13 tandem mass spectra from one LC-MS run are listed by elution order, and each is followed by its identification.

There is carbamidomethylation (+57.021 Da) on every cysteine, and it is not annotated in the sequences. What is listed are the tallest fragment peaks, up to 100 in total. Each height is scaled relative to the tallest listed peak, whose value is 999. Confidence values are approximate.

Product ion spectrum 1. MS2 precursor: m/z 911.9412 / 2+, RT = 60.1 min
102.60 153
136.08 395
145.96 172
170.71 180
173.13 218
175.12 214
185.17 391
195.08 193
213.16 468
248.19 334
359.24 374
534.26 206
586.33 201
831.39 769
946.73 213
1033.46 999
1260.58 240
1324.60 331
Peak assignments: 175.12 [y1], 359.24 [y3], 831.39 [y8], 1033.46 [y10], 1260.58 [y12], 213.16 [b2], 185.17 [a2], 136.08 [imm(Y)]
Best match: LVYGENISDGGQDDLAR selected as M+1 0.90

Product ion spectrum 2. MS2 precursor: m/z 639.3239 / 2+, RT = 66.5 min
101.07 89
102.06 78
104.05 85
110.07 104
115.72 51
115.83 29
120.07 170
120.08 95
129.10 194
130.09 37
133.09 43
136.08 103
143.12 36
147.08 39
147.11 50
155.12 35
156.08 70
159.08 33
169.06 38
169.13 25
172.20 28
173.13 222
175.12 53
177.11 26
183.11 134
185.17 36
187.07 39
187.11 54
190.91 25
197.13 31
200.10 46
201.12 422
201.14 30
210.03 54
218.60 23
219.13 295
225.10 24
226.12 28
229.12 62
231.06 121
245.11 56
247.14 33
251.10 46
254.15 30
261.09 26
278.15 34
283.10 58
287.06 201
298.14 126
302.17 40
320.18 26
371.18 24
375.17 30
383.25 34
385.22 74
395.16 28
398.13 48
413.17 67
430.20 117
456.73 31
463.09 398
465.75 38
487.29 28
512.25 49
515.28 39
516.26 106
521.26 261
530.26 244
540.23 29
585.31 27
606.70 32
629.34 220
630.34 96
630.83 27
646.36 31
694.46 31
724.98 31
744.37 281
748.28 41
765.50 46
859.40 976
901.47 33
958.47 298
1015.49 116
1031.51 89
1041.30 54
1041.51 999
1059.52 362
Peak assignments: 120.07 [y1], 219.13 [y2], 320.18 [y3], 385.22 [b3], 516.26 [b4], 629.34 [b5], 744.37 [b6], 859.40 [b7], 430.20 [b7 2+], 958.47 [b8], 1059.52 [b9], 530.26 [b9 2+], 102.06 [y1-H2O], 201.12 [y2-H2O], 302.17 [y3-H2O], 1041.51 [b9-H2O], 521.26 [b9-H2O 2+], 229.12 [internal-VE], 231.06 [internal-DD], 261.09 [internal-EM], 104.05 [imm(M)]
Best match: RVEMLDDVTVT 0.99

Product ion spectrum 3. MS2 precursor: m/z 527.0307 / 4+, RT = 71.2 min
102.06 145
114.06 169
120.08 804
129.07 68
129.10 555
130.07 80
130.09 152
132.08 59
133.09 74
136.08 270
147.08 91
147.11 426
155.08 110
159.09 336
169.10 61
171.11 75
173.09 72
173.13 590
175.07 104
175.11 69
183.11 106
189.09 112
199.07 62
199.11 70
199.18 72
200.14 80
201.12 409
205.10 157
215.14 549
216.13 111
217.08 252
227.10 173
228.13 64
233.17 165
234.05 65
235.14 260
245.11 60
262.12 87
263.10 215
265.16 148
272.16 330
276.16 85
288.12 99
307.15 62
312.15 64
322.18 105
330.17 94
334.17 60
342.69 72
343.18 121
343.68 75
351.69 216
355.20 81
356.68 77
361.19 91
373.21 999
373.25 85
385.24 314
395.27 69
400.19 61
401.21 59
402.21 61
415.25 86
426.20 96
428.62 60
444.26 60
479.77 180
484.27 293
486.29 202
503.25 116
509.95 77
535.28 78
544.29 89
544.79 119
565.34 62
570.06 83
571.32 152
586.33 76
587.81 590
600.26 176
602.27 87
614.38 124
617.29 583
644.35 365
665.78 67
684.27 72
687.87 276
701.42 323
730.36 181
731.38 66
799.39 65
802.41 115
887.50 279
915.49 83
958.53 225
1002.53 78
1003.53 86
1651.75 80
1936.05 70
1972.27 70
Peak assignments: 147.11 [y1], 276.16 [y2], 373.21 [y3], 486.29 [y4], 614.38 [y5], 701.42 [y6], 887.50 [y7], 444.26 [y7 2+], 958.53 [y8], 479.77 [y8 2+], 544.29 [y9 2+], 587.81 [y10 2+], 644.35 [y11 2+], 687.87 [y12 2+], 175.07 [b2], 503.25 [b5], 617.29 [b6], 730.36 [b7], 129.10 [y1-H2O], 130.09 [y1-NH3], 355.20 [y3-H2O], 535.28 [y9-H2O 2+], 600.26 [b6-NH3], 356.68 [b7-H2O 2+], 799.39 [b8-H2O], 147.08 [a2], 288.12 [internal-SEA], 330.17 [internal-LSE], 401.21 [internal-LSEA], 402.21 [internal-WSK], 102.06 [imm(E)], 159.09 [imm(W)], 544.79 [y9 2+ isotope]
Best match: SSKAENLSLSEAWSKIPEK selected as M+1 0.99

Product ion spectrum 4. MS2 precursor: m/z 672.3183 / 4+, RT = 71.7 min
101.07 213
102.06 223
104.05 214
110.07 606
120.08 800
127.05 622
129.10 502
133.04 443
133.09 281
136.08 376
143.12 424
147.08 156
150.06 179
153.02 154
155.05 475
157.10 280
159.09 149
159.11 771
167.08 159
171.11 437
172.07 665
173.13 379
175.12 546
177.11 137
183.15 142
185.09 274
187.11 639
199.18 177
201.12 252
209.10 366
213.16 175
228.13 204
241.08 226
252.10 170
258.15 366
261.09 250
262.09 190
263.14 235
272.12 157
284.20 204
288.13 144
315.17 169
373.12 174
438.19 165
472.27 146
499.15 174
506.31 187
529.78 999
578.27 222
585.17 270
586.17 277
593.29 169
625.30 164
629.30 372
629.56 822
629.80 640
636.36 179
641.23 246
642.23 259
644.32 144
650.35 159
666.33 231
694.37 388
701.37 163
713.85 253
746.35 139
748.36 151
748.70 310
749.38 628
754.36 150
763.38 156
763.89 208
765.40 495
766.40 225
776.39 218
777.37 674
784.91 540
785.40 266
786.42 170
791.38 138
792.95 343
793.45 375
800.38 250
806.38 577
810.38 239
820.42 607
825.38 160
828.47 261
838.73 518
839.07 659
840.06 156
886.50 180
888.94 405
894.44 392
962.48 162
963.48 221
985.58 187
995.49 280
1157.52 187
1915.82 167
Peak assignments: 175.12 [y1], 529.78 [y8 2+], 749.38 [y12 2+], 784.91 [y13 2+], 820.42 [y14 2+], 888.94 [y15 2+], 962.48 [y16 2+], 748.36 [y19 3+], 777.37 [y20 3+], 806.38 [y21 3+], 838.73 [y22 3+], 629.30 [y22 4+], 172.07 [b2], 776.39 [y13-NH3 2+], 155.05 [b2-NH3], 252.10 [b3-NH3], 272.12 [internal-PSS], 101.07 [imm(Q)], 110.07 [imm(H)], 120.08 [imm(F)], 629.56 [y22 4+ isotope], 748.70 [y19 3+ isotope]
Best match: GNPSSGDFFHAAPNIDHSQDFIRR selected as M+1 0.85; other 0.15

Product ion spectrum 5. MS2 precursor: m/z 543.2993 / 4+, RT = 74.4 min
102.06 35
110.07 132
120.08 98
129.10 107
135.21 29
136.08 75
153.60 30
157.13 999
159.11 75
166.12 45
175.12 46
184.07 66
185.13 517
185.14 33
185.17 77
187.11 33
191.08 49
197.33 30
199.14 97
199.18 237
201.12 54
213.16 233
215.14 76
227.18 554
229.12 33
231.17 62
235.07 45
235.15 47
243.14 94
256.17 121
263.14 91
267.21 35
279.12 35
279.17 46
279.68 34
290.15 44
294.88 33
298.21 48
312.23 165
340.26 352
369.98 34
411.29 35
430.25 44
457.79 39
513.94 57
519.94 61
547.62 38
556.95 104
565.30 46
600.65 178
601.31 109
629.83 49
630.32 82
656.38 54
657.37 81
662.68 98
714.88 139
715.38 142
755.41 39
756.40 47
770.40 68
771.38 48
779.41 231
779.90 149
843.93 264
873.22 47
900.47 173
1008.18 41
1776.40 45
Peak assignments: 175.12 [y1], 166.12 [y2 2+], 565.30 [y10 2+], 629.83 [y11 2+], 714.88 [y13 2+], 779.41 [y14 2+], 519.94 [y14 3+], 843.93 [y15 2+], 900.47 [y16 2+], 600.65 [y16 3+], 185.13 [b2], 256.17 [b3], 770.40 [y7-H2O], 771.38 [y7-NH3], 157.13 [a2], 298.21 [internal-IAI], 102.06 [imm(E)], 715.38 [y13 2+ isotope]
Best match: AIAILEEGIEKNVAAEGERR selected as M+2 0.99

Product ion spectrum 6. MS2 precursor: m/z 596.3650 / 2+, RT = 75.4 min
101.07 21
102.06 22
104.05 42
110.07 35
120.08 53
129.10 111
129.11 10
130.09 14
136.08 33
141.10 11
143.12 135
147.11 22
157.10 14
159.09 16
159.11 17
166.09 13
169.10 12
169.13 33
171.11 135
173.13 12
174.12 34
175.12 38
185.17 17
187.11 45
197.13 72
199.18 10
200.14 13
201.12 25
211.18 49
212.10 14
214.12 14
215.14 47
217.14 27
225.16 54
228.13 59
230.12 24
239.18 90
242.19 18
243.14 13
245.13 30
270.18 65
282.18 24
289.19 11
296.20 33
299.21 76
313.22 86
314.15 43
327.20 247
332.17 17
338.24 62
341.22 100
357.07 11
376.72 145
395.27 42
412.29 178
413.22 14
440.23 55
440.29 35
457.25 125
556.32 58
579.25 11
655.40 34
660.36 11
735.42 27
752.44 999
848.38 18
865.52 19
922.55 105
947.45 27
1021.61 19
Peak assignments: 175.12 [y1], 457.25 [y4], 556.32 [y5], 655.40 [y6], 752.44 [y7], 376.72 [y7 2+], 922.55 [y9], 1021.61 [y10], 171.11 [b2], 270.18 [b3], 327.20 [b4], 440.29 [b5], 440.23 [y4-NH3], 735.42 [y7-NH3], 143.12 [a2], 242.19 [a3], 299.21 [a4], 412.29 [a5], 129.10 [internal-VG-CO], 157.10 [internal-VG], 169.13 [internal-PV-CO], 197.13 [internal-PV], 212.10 [internal-PN], 296.20 [internal-PVV]
Best match: GIVGLPVVPNAR 0.99

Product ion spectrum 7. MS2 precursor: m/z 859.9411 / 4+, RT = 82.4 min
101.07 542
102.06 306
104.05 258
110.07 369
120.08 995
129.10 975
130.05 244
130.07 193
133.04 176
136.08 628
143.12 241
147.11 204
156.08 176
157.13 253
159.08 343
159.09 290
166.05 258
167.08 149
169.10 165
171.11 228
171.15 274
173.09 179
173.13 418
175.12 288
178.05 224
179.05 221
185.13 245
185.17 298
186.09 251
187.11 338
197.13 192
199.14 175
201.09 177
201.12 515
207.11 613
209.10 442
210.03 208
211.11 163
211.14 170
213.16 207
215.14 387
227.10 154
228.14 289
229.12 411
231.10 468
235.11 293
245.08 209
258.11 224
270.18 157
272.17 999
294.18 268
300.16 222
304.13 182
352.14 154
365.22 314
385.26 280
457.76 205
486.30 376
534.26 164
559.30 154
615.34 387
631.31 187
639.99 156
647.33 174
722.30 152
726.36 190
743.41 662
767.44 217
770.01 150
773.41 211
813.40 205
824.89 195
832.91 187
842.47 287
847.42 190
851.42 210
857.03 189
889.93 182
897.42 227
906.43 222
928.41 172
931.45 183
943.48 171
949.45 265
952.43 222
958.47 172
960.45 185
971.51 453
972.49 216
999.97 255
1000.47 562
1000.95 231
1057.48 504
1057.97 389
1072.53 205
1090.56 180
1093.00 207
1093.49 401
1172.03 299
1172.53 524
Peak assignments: 175.12 [y1], 272.17 [y2], 385.26 [y3], 486.30 [y4], 615.34 [y5], 743.41 [y6], 842.47 [y7], 971.51 [y8], 767.44 [y14 2+], 958.47 [b8], 1000.47 [b17 2+], 101.07 [imm(Q)], 102.06 [imm(E)]
Best match: LKEIEEESLSTQEQEEPPVAVVEVQETLPR selected as M+1 0.85; other 0.15

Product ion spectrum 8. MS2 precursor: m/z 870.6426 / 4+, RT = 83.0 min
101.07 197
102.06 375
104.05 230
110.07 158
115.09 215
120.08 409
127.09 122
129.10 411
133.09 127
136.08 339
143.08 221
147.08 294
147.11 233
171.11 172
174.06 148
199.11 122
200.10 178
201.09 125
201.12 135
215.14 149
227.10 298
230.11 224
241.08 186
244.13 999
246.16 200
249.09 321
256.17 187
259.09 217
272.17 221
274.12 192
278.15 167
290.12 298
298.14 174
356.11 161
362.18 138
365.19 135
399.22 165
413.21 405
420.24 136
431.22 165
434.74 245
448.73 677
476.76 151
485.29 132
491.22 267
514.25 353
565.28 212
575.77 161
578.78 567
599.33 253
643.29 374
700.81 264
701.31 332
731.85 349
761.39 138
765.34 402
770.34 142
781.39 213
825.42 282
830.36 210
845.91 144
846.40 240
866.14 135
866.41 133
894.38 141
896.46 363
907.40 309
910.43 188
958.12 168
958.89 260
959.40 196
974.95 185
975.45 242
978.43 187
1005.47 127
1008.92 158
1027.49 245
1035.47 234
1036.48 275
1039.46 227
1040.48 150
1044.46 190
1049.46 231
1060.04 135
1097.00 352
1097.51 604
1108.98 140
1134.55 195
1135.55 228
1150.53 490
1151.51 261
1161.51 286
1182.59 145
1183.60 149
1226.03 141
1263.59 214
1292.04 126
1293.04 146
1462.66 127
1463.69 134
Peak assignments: 147.11 [y1], 278.15 [y2], 365.19 [y3], 770.34 [y6], 907.40 [y7], 978.43 [y8], 1049.46 [y9], 1150.53 [y10], 575.77 [y10 2+], 1263.59 [y11], 731.85 [y13 2+], 781.39 [y14 2+], 845.91 [y15 2+], 910.43 [y16 2+], 974.95 [y17 2+], 1039.46 [y18 2+], 1097.00 [y19 2+], 1161.51 [y20 2+], 1226.03 [y21 2+], 485.29 [b4], 599.33 [b5], 825.42 [b7], 413.21 [b7 2+], 896.46 [b8], 448.73 [b8 2+], 1027.49 [b9], 514.25 [b9 2+], 578.78 [b10 2+], 643.29 [b11 2+], 700.81 [b12 2+], 765.34 [b13 2+], 894.38 [b15 2+], 958.89 [b16 2+], 129.10 [y1-H2O], 115.09 [internal-AA-CO], 143.08 [internal-AA], 171.11 [internal-VA], 199.11 [internal-PE-CO], 200.10 [internal-AQ], 201.09 [internal-AE], 215.14 [internal-IT], 227.10 [internal-PE], 241.08 [internal-EE-H2O], 244.13 [internal-TAA], 259.09 [internal-EE], 298.14 [internal-PEA], 101.07 [imm(Q)], 102.06 [imm(E)], 104.05 [imm(M)], 110.07 [imm(H)], 120.08 [imm(F)], 701.31 [b12 2+ isotope], 846.40 [y15 2+ isotope], 975.45 [y17 2+ isotope], 1097.51 [y19 2+ isotope]
Best match: KRAENPEAMEEDEEEEVAQITAAHFEESMK selected as M+2 0.99

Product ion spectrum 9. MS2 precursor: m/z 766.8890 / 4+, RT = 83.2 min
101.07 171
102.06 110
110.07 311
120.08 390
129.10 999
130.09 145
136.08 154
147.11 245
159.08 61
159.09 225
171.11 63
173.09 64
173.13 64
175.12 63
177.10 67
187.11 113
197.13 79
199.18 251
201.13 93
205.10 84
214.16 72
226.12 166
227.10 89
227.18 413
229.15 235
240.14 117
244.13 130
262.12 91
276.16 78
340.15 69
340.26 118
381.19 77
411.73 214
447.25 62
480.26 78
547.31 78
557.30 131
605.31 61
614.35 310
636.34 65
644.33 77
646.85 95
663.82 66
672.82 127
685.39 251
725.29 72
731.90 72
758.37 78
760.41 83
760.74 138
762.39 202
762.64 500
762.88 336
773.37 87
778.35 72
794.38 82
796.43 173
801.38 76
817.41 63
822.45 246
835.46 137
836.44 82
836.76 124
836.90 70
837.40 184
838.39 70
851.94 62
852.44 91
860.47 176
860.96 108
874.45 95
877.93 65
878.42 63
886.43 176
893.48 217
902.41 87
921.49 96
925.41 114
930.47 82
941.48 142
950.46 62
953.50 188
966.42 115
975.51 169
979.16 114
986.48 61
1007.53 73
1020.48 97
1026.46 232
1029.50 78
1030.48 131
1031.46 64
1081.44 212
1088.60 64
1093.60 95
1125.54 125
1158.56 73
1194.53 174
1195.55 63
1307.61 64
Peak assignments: 147.11 [y1], 276.16 [y2], 614.35 [y5], 685.39 [y6], 822.45 [y7], 411.73 [y7 2+], 893.48 [y8], 447.25 [y8 2+], 1093.60 [y10], 547.31 [y10 2+], 646.85 [y12 2+], 731.90 [y14 2+], 796.43 [y15 2+], 860.47 [y16 2+], 953.50 [y17 2+], 836.44 [y22 3+], 979.16 [y26 3+], 244.13 [b2], 557.30 [b5], 644.33 [b6], 773.37 [b7], 902.41 [b8], 1030.48 [b9], 1158.56 [b10], 672.82 [b11 2+], 801.38 [b13 2+], 836.90 [b14 2+], 886.43 [b15 2+], 950.46 [b16 2+], 1029.50 [b18 2+], 817.41 [b22 3+], 129.10 [y1-H2O], 130.09 [y1-NH3], 851.94 [y16-NH3 2+], 226.12 [b2-H2O], 227.10 [b2-NH3], 663.82 [b11-H2O 2+], 877.93 [b15-NH3 2+], 1020.48 [b18-H2O 2+], 762.39 [p-NH3 4+], 101.07 [imm(Q)], 102.06 [imm(E)], 110.07 [imm(H)], 159.09 [imm(W)], 762.64 [p-NH3 4+ isotope], 837.40 [b14 2+ isotope], 852.44 [y16-NH3 2+ isotope]
Best match: KDAELSEEQKWQEAVQASLAHAPQLEK selected as M+1 0.99

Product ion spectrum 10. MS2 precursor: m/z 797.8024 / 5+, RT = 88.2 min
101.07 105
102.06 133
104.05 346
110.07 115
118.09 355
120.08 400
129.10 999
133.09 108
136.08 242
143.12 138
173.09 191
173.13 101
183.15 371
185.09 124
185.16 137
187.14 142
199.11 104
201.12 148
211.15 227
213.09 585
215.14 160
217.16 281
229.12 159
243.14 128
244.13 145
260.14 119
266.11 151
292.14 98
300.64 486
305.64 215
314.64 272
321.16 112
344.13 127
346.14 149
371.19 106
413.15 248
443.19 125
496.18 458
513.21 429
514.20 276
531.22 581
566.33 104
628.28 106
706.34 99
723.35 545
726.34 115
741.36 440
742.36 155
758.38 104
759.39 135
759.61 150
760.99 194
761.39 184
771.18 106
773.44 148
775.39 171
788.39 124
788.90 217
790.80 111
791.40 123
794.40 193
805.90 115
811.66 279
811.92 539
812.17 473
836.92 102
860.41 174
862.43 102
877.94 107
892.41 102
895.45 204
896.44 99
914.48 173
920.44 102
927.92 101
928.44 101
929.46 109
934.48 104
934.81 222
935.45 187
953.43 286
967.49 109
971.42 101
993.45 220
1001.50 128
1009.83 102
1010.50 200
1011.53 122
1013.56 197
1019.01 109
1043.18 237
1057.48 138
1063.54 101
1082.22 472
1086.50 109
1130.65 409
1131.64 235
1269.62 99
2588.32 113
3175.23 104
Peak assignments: 118.09 [y1], 217.16 [y2], 773.44 [y7], 1130.65 [y10], 934.48 [y24 3+], 531.22 [b5], 628.28 [b6], 741.36 [b7], 953.43 [b9], 266.11 [b3-NH3], 413.15 [b4-NH3], 513.21 [b5-H2O], 514.20 [b5-NH3], 723.35 [b7-H2O], 101.07 [a1], 344.13 [internal-PDM], 346.14 [internal-PM[+15.9949]T], 443.19 [internal-PM[+15.9949]TP], 102.06 [imm(E)], 104.05 [imm(M)], 110.07 [imm(H)], 120.08 [imm(F)]
Best match: QGPM[+15.9949]TPLPDMVTIHTPKEEEEFAMKPFIGKEIEVV selected as M+1 0.90

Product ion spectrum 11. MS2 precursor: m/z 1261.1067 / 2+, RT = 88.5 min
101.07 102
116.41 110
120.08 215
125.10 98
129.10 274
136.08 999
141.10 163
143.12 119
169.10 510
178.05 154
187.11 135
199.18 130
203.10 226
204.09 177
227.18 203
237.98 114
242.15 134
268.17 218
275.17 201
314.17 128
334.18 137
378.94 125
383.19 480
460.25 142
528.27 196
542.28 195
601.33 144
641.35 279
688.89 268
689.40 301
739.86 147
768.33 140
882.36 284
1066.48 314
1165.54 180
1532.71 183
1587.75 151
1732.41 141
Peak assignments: 768.33 [y6], 882.36 [y7], 1066.48 [y9], 1165.54 [y10], 227.18 [b2], 641.35 [b6], 129.10 [y1-H2O], 199.18 [a2]
Best match: LIVDEAIADDN[+0.9840]SVVALNMETMEK 0.85; other 0.15

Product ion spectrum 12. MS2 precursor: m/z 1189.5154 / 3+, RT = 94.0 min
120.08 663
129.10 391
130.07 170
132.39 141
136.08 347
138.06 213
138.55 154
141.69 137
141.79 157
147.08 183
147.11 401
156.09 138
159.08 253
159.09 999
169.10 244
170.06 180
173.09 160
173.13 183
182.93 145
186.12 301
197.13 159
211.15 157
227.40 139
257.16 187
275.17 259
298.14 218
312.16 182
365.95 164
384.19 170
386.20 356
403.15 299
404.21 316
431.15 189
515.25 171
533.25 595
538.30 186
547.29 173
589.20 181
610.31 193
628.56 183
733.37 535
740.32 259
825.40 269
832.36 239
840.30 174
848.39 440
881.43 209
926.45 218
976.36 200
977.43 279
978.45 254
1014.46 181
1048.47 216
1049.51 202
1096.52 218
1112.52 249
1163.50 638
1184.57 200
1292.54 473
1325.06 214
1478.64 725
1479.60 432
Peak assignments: 147.11 [y1], 275.17 [y2], 404.21 [y3], 533.25 [y4], 733.37 [y6], 848.39 [y7], 977.43 [y8], 1048.47 [y9], 1163.50 [y10], 1292.54 [y11], 1478.64 [y12], 547.29 [b5], 825.40 [b7], 926.45 [b8], 1112.52 [b9], 129.10 [y1-H2O], 257.16 [y2-H2O], 386.20 [y3-H2O], 515.25 [y4-H2O], 173.09 [internal-AT], 186.12 [internal-GK], 431.15 [internal-WED], 120.08 [imm(F)], 159.09 [imm(W)]
Best match: VFGKDFMTWATGEDADESVWEDAEDSLEEQK selected as M+2 0.99

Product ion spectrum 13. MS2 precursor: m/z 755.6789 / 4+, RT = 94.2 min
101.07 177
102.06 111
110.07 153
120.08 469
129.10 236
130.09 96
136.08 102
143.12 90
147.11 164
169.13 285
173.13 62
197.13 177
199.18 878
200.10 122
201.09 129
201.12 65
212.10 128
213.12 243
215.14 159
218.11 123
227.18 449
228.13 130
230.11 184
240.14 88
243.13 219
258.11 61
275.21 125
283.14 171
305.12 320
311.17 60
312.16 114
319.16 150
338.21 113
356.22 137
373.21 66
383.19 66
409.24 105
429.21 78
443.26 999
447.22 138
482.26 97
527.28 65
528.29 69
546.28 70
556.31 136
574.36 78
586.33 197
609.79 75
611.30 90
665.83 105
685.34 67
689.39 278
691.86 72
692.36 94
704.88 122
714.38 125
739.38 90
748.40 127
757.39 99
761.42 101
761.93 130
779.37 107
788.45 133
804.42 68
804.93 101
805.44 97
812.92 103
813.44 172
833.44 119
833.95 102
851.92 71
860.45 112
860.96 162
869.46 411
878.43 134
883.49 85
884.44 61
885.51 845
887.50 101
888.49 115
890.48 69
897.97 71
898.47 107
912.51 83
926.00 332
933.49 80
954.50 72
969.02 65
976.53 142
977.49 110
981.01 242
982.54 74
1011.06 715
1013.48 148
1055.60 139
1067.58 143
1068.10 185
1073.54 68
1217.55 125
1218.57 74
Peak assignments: 147.11 [y1], 275.21 [y2], 574.36 [y5], 689.39 [y6], 788.45 [y7], 885.51 [y8], 443.26 [y8 2+], 1055.60 [y10], 888.49 [y24 3+], 227.18 [b2], 356.22 [b3], 704.88 [b12 2+], 761.42 [b13 2+], 804.93 [b14 2+], 869.46 [b15 2+], 926.00 [b16 2+], 982.54 [b17 2+], 1011.06 [b18 2+], 1067.58 [b19 2+], 129.10 [y1-H2O], 130.09 [y1-NH3], 338.21 [b3-H2O], 860.45 [b15-H2O 2+], 860.96 [b15-NH3 2+], 199.18 [a2], 169.13 [internal-PV-CO], 173.13 [internal-IS-CO], 197.13 [internal-PV], 201.12 [internal-IS], 215.14 [internal-IE-CO], 243.13 [internal-IE], 312.16 [internal-PVD], 383.19 [internal-PVDA], 482.26 [internal-PVDAV], 611.30 [internal-PVDAVE], 102.06 [imm(E)], 110.07 [imm(H)], 120.08 [imm(F)], 761.93 [b13 2+ isotope]
Best match: LIEPFSRVEISHISELIGLPVDAVEKK selected as M+1 0.99

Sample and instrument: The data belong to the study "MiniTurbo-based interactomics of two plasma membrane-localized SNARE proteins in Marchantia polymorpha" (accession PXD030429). The sample originates from Marchantia polymorpha. The digesting enzyme was trypsin. These are HCD spectra acquired on Q Exactive.